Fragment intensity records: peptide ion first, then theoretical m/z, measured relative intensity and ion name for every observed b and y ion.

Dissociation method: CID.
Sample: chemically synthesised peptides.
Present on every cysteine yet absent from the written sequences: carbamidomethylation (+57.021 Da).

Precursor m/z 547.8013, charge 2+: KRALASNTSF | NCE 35
166.086:10 <y1>; 253.118:25 <y2>; 285.203:15 <b2>; 354.166:13 <y3>; 356.240:12 <b3>;
371.222:5 <b7 2+>; 421.746:53 <b8 2+>; 465.262:100 <b9 2+>; 468.209:3 <y4>; 469.325:28 <b4>;
540.362:38 <b5>; 626.278:3 <y6>; 627.394:20 <b6>; 739.362:3 <y7>; 741.437:43 <b7>;
810.399:7 <y8>; 842.484:30 <b8>; 929.516:7 <b9>; 966.500:12 <y9>

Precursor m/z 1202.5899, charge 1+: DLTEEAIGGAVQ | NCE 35
544.309:3 <y6>; 615.346:2 <y7>; 659.288:6 <b6>; 744.389:2 <y8>; 772.372:18 <b7>;
829.394:7 <b8>; 873.431:1 <y9>; 886.415:10 <b9>; 957.452:62 <b10>; 974.479:2 <y10>;
1056.521:100 <b11>; 1087.563:4 <y11>

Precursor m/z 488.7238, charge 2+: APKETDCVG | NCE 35
169.097:2 <b2>; 175.108:4 <y2>; 297.192:4 <b3>; 321.658:2 <b6 2+>; 335.138:5 <y3>;
401.674:18 <b7 2+>; 426.235:3 <b4>; 450.165:4 <y4>; 451.208:100 <b8 2+>; 453.205:18 <y8 2+>;
527.282:7 <b5>; 642.309:12 <b6>; 680.256:2 <y6>; 802.340:23 <b7>; 808.351:5 <y7>

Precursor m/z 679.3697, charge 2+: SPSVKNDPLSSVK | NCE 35
246.181:3 <y2>; 272.124:5 <b3>; 333.213:5 <y3>; 371.193:6 <b4>; 420.245:6 <y4>;
430.230:2 <y8 2+>; 469.751:3 <b9 2+>; 494.277:11 <y9 2+>; 499.287:6 <b5>; 513.267:2 <b10 2+>;
543.811:20 <y10 2+>; 556.783:3 <b11 2+>; 587.327:32 <y11 2+>; 606.317:5 <b12 2+>; 613.330:6 <b6>;
630.382:100 <y6>; 635.854:15 <y12 2+>; 728.357:69 <b7>; 745.409:9 <y7>; 859.452:43 <y8>;
938.494:5 <b9>; 987.547:32 <y9>; 1025.526:6 <b10>; 1086.615:12 <y10>; 1112.558:5 <b11>;
1173.647:6 <y11>; 1211.627:9 <b12>

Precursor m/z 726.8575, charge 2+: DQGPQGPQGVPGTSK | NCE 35
234.145:3 <y2>; 244.093:22 <b2>; 301.114:3 <b3>; 335.193:1 <y3>; 387.211:3 <y8 2+>;
392.214:3 <y4>; 398.167:3 <b4>; 464.248:1 <y10 2+>; 489.267:100 <y5>; 526.226:5 <b5>;
528.278:3 <y11 2+>; 576.804:12 <y12 2+>; 583.247:21 <b6>; 588.335:8 <y6>; 605.315:49 <y13 2+>;
645.357:21 <y7>; 669.344:33 <y14 2+>; 680.300:5 <b7>; 773.415:3 <y8>; 808.358:6 <b8>;
865.380:10 <b9>; 870.468:12 <y9>; 927.489:17 <y10>; 964.448:58 <b10>; 1055.548:3 <y11>;
1061.501:4 <b11>; 1152.601:3 <y12>; 1209.622:49 <y13>; 1219.570:4 <b13>; 1306.602:6 <b14>

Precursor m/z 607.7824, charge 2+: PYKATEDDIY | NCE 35
182.081:5 <y1>; 261.123:2 <b2>; 295.165:4 <y2>; 389.218:4 <b3>; 403.190:2 <b7 2+>;
460.255:25 <b4>; 517.245:100 <b9 2+>; 525.219:2 <y4>; 559.256:2 <y9 2+>; 561.303:4 <b5>;
690.346:5 <b6>; 805.373:7 <b7>; 920.400:16 <b8>; 954.441:4 <y8>; 1033.484:19 <b9>

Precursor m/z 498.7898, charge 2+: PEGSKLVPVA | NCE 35
189.123:2 <y2>; 227.103:11 <b2>; 284.124:2 <b3>; 286.176:41 <y3>; 313.715:3 <y6 2+>;
371.156:4 <b4>; 385.245:10 <y4>; 404.732:20 <b8 2+>; 450.263:2 <y9 2+>; 454.266:100 <b9 2+>;
612.335:4 <b6>; 626.424:2 <y6>; 711.404:70 <b7>; 713.456:2 <y7>; 770.477:28 <y8>;
808.456:2 <b8>; 899.520:7 <y9>; 907.525:3 <b9>

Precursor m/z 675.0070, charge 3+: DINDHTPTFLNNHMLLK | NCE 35
229.118:5 <b2>; 260.197:9 <y2>; 298.127:1 <b5 2+>; 321.194:2 <y5 2+>; 343.161:7 <b3>;
348.651:3 <b6 2+>; 373.281:12 <y3>; 378.215:2 <y6 2+>; 397.177:2 <b7 2+>; 435.237:16 <y7 2+>;
447.701:2 <b8 2+>; 458.188:10 <b4>; 491.779:15 <y8 2+>; 504.321:20 <y4>; 521.235:9 <b9 2+>;
565.313:14 <y9 2+>; 577.777:12 <b10 2+>; 595.247:13 <b5>; 615.837:5 <y10 2+>; 634.799:13 <b11 2+>;
641.380:26 <y5>; 664.363:36 <y11 2+>; 691.820:4 <b12 2+>; 696.295:18 <b6>; 714.887:40 <y12 2+>;
755.423:25 <y6>; 760.350:22 <b13 2+>; 783.417:38 <y13 2+>; 793.348:2 <b7>; 825.870:36 <b14 2+>;
840.930:22 <y14 2+>; 869.466:67 <y7>; 882.412:84 <b15 2+>; 894.395:18 <b8>; 897.951:77 <y15 2+>;
938.954:100 <b16 2+>; 954.493:2 <y16 2+>; 982.550:16 <y8>; 1041.464:28 <b9>; 1129.619:3 <y9>;
1154.548:9 <b10>; 1230.666:1 <y10>; 1268.591:2 <b11>; 1327.719:8 <y11>; 1382.634:2 <b12>

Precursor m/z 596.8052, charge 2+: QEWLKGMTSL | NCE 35
219.134:20 <y2>; 258.108:12 <b2>; 320.182:15 <y3>; 343.187:4 <b5 2+>; 371.698:4 <b6 2+>;
437.218:4 <b7 2+>; 444.188:12 <b3>; 451.222:5 <y4>; 468.255:25 <y8 2+>; 508.244:29 <y5>;
531.258:100 <b9 2+>; 532.776:7 <y9 2+>; 557.272:16 <b4>; 636.339:60 <y6>; 685.367:6 <b5>;
749.423:32 <y7>; 873.429:10 <b7>; 935.502:34 <y8>; 974.476:11 <b8>; 1061.508:7 <b9>;
1064.544:2 <y9>

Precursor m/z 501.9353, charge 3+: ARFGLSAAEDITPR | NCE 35
175.119:2 <y1>; 228.146:2 <b2>; 243.655:2 <y4 2+>; 272.172:39 <y2>; 273.163:5 <b5 2+>;
301.169:4 <y5 2+>; 316.679:4 <b6 2+>; 352.198:15 <b7 2+>; 365.690:15 <y6 2+>; 373.219:100 <y3>;
375.214:2 <b3>; 387.716:38 <b8 2+>; 401.209:15 <y7 2+>; 436.727:4 <y8 2+>; 452.238:90 <b9 2+>;
480.243:5 <y9 2+>; 486.303:32 <y4>; 509.751:12 <b10 2+>; 545.319:7 <b5>; 566.293:70 <b11 2+>;
601.330:61 <y5>; 616.817:59 <b12 2+>; 632.352:7 <b6>; 638.830:2 <y12 2+>; 665.344:2 <b13 2+>;
703.389:22 <b7>; 730.373:31 <y6>; 774.426:19 <b8>; 801.410:6 <y7>; 903.468:4 <b9>;
1018.495:8 <b10>

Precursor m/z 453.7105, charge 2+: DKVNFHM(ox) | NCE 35
166.053:36 <y1>; 229.124:1 <b4 2+>; 244.129:32 <b2>; 282.615:2 <y4 2+>; 303.112:29 <y2>;
332.150:3 <y5 2+>; 343.198:24 <b3>; 371.188:83 <b6 2+>; 396.197:74 <y6 2+>; 457.241:1 <b4>;
564.224:60 <y4>; 604.309:8 <b5>; 663.292:100 <y5>; 741.368:62 <b6>

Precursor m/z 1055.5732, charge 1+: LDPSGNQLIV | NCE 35
584.267:1 <b6>; 712.326:11 <b7>; 825.410:40 <b8>; 827.462:47 <y8>; 938.494:100 <b9>

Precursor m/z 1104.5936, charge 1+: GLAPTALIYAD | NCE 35
440.250:1 <b5>; 511.287:6 <b6>; 594.313:2 <y5>; 624.372:23 <b7>; 665.350:3 <y6>;
737.456:72 <b8>; 863.451:36 <y8>; 900.519:89 <b9>; 934.488:15 <y9>; 971.556:100 <b10>

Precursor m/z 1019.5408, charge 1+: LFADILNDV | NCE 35
332.197:2 <b3>; 347.156:1 <y3>; 447.224:18 <b4>; 460.240:8 <y4>; 560.308:54 <b5>;
573.324:9 <y5>; 673.392:54 <b6>; 688.351:5 <y6>; 759.388:12 <y7>; 787.435:29 <b7>;
902.462:100 <b8>; 906.457:1 <y8>